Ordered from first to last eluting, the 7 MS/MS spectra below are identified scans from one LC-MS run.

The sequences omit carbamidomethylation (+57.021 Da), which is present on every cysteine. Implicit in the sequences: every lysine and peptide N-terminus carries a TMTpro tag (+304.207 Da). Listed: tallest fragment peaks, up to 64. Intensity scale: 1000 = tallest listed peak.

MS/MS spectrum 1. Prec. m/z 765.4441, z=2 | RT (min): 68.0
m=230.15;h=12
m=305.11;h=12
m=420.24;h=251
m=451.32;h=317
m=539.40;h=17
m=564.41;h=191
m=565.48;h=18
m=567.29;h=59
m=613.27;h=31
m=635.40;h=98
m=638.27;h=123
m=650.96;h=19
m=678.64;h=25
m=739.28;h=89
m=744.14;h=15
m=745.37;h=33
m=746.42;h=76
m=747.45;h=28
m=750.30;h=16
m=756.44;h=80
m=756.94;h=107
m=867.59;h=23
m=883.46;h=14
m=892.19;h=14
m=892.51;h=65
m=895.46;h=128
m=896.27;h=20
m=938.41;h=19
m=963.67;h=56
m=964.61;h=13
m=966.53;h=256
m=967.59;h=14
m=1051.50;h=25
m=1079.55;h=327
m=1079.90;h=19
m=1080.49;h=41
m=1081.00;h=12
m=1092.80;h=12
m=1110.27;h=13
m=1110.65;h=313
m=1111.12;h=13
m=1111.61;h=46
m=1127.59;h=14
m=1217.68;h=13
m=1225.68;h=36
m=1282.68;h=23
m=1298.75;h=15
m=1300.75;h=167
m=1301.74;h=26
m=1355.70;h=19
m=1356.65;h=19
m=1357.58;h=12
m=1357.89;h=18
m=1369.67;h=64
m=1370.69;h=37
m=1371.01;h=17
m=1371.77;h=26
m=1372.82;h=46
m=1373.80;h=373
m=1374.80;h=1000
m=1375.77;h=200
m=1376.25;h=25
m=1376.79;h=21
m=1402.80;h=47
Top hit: DFAEQALK (0.99)
From protein: MucB/RseB N-terminal domain-containing protein (KY5_4729, A0A291QE18)
Peak assignments: 420.24 b1 | 451.32 y1 | 564.41 y2 | 565.48 y2 isotope | 567.29 b2 | 635.40 y3 | 638.27 b3 | 746.42 y4-17 | 747.45 y4-17 isotope | 756.44 parent-18^2+ | 892.51 y5 | 895.46 b5 | 896.27 b5 isotope | 963.67 y6 | 964.61 y6 isotope | 966.53 b6 | 967.59 b6 isotope | 1051.50 a7 | 1079.55 b7 | 1110.65 y7

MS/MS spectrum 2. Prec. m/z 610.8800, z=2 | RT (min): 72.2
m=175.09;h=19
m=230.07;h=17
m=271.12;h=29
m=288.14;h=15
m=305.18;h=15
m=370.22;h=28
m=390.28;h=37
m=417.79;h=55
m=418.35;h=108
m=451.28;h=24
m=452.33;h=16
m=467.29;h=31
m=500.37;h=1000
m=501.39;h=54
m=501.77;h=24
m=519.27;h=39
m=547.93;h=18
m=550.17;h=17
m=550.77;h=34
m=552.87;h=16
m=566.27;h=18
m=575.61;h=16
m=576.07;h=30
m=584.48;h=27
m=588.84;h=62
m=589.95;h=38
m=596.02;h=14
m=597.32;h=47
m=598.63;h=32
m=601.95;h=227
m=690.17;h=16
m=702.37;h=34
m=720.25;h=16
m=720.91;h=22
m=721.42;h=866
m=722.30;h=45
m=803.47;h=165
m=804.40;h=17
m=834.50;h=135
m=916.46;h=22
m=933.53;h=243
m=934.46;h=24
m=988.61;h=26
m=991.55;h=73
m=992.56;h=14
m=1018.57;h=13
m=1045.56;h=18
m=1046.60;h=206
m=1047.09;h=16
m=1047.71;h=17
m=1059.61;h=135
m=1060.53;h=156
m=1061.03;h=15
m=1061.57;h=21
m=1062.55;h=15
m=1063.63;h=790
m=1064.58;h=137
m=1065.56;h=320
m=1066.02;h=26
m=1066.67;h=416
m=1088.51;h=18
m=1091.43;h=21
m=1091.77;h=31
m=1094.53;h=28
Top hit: LTSDIVLR (0.99)
From protein: TraB protein (KY5_2571, A0A291Q7A6)
Peak assignments: 175.09 y1 | 271.12 y2-17 | 370.22 y3-17 | 390.28 a1 | 418.35 b1 | 500.37 y4 | 519.27 b2 | 597.32 y5-18 | 601.95 parent-18^2+ | 702.37 y6 | 721.42 b4 | 722.30 b4 isotope | 803.47 y7 | 804.40 y7 isotope | 834.50 b5 | 933.53 b6 | 934.46 b6 isotope | 1046.60 b7

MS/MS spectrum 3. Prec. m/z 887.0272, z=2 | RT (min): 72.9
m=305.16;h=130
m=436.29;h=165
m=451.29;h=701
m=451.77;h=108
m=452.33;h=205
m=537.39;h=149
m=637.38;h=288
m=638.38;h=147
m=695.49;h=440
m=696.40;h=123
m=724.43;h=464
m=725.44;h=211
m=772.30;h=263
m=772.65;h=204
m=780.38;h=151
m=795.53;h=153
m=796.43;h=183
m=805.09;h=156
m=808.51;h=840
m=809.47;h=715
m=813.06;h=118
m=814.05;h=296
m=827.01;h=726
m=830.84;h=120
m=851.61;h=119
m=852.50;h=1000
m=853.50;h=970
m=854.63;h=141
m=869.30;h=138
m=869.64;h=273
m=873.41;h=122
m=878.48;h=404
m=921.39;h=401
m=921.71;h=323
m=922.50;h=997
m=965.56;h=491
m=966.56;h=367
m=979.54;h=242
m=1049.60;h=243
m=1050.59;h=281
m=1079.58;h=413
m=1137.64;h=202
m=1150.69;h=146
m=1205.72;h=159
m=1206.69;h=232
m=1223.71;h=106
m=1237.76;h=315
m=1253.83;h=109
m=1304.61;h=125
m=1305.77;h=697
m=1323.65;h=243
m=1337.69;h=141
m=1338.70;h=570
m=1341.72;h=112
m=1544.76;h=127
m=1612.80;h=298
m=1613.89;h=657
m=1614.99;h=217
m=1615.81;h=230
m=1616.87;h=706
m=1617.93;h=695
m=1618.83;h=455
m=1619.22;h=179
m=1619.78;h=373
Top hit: MTSALIGASSVK (0.99)
From protein: Putative ion channel subunit (KY5_5152c, A0A291QED4)
Peak assignments: 436.29 b1 | 451.29 y1 | 537.39 b2 | 637.38 y3 | 638.38 y3 isotope | 695.49 b4 | 696.40 b4 isotope | 724.43 y4 | 725.44 y4 isotope | 780.38 a5 | 795.53 y5 | 808.51 b5 | 852.50 y6 | 878.48 parent-18^2+ | 921.39 b6 | 965.56 y7 | 966.56 y7 isotope | 1049.60 b8 | 1205.72 b10-18 | 1223.71 b10 | 1304.61 b11-18 | 1337.69 y11

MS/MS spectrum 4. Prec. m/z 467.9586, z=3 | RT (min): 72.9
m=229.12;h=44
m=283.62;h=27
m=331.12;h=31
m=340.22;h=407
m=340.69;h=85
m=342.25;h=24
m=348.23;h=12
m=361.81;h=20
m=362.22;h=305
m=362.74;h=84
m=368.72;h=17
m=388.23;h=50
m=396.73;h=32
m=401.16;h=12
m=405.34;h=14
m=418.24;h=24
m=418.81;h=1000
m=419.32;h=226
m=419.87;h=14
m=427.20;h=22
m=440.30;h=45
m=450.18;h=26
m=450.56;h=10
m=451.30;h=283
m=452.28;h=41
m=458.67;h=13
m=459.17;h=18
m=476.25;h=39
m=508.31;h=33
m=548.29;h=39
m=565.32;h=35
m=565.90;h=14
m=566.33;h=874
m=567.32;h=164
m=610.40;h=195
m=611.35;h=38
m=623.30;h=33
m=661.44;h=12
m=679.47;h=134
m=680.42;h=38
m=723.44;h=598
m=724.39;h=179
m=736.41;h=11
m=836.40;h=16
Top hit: GTFIIDK (0.99)
Peak assignments: 340.22 y3^2+ | 362.22 b1 or b4^2+ | 396.73 y4^2+ | 418.81 b5^2+ | 451.30 y1 | 452.28 y1 isotope | 476.25 b6^2+ | 548.29 y2-18 | 566.33 y2 | 567.32 y2 isotope | 610.40 b3 | 611.35 b3 isotope | 679.47 y3 | 680.42 y3 isotope | 723.44 b4 | 724.39 b4 isotope

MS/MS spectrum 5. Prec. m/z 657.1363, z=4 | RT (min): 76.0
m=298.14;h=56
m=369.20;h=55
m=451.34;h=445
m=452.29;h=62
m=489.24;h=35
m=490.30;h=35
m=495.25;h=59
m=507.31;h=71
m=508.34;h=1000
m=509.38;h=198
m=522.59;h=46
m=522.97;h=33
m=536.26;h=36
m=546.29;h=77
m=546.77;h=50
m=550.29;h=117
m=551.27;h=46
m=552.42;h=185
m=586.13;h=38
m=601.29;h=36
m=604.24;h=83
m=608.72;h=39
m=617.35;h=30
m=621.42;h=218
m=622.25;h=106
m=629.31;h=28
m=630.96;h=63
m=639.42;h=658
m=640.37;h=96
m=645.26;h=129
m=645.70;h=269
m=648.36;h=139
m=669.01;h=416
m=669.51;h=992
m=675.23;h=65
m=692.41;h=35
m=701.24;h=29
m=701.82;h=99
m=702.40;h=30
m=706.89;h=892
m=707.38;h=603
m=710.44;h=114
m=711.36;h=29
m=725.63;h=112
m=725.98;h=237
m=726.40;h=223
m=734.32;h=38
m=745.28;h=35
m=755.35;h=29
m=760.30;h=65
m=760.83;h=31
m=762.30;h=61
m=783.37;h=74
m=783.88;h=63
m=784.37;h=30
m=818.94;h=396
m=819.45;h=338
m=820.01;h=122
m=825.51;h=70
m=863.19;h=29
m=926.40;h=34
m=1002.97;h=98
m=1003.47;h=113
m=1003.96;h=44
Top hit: ERPLDLAAPAGAVAPEAALGK (0.99)
From protein: Neprosin PEP catalytic domain-containing protein (KY5_7519, A0A291QLY1)
Peak assignments: 451.34 y1 | 452.29 y1 isotope | 490.30 y2-18 | 508.34 y2 | 509.38 y2 isotope | 550.29 b7^2+ | 621.42 y3 | 622.25 y3 isotope | 692.41 y4 | 818.94 b14^2+ | 1003.47 b18^2+

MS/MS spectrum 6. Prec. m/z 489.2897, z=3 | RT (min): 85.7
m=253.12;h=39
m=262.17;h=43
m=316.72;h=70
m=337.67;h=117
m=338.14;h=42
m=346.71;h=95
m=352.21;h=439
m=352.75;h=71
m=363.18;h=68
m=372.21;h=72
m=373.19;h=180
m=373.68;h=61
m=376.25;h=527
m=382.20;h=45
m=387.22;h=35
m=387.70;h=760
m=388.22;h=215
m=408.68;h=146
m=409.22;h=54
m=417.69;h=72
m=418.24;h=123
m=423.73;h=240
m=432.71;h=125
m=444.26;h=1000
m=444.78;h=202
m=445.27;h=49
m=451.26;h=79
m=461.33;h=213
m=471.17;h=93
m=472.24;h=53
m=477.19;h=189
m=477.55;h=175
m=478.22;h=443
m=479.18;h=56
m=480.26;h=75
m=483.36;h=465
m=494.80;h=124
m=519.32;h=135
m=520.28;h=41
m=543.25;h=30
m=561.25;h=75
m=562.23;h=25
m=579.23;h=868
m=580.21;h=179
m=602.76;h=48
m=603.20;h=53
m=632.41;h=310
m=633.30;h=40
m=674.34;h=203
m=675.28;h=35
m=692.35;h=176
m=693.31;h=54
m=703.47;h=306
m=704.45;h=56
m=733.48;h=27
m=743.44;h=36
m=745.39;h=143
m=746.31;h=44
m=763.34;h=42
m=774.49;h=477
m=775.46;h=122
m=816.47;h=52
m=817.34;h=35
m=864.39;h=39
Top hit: TLLAALTDTSR (0.99)
From protein: Ferredoxin reductase (KY5_2586c, A0A291Q848)
Peak assignments: 262.17 y2 | 337.67 y6-18^2+ | 346.71 y6^2+ | 352.21 b4^2+ | 363.18 y3 | 373.19 y7-18^2+ | 382.20 y7^2+ | 387.70 b5^2+ | 408.68 y8-18^2+ | 417.69 y8^2+ | 444.26 b6^2+ | 478.22 y4 | 479.18 y4 isotope | 483.36 parent-18^3+ | 494.80 b7^2+ | 519.32 b2 | 520.28 b2 isotope | 561.25 y5-18 | 579.23 y5 | 580.21 y5 isotope | 632.41 b3 | 633.30 b3 isotope | 674.34 y6-18 | 692.35 y6 | 693.31 y6 isotope | 703.47 b4 | 704.45 b4 isotope | 745.39 y7-18 | 763.34 y7 | 774.49 b5 | 775.46 b5 isotope

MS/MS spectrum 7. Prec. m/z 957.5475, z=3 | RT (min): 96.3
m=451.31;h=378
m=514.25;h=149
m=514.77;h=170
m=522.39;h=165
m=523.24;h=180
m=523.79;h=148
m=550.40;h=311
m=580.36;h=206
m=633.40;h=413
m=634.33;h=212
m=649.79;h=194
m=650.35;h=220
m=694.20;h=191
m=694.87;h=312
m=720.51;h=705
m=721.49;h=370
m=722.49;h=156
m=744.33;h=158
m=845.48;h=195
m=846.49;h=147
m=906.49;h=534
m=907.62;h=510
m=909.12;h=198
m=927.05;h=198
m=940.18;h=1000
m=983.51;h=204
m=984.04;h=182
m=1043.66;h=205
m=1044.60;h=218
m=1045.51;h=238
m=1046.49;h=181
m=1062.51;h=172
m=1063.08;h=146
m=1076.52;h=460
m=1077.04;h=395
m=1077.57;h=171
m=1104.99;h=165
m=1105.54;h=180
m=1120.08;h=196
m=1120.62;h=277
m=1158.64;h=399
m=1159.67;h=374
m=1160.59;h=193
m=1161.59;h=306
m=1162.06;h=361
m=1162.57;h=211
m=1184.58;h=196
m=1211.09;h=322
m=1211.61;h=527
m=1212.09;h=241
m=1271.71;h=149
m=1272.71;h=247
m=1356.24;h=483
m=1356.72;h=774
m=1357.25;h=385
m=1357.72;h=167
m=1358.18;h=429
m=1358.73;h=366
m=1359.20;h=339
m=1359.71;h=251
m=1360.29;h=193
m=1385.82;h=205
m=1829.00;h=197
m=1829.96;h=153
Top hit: AEGAPDTVITGAVIIDHWGIVK (0.99)
From protein: Urease subunit alpha (ureC, A0A291Q0W6)
Peak assignments: 451.31 y1 | 522.39 y6^2+ | 523.24 b8^2+ | 550.40 y2 | 633.40 b4 | 634.33 b4 isotope | 694.87 b12^2+ | 720.51 y4 | 721.49 y4 isotope | 744.33 b13^2+ | 845.48 b6 | 906.49 y5 | 983.51 b17^2+ | 1043.66 y6 | 1045.51 b8 | 1046.49 b8 isotope | 1076.52 b18^2+ | 1104.99 b19^2+ | 1120.08 y18^2+ | 1158.64 y7 or b9 | 1161.59 b20^2+ | 1211.09 b21^2+ | 1271.71 y8

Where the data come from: Source organism: Streptomyces formicae. Cleavage enzyme: trypsin. Acquisition details: instrument Orbitrap Eclipse, fragmentation CID. The fragment scans are low resolution (about ±0.5 m/z).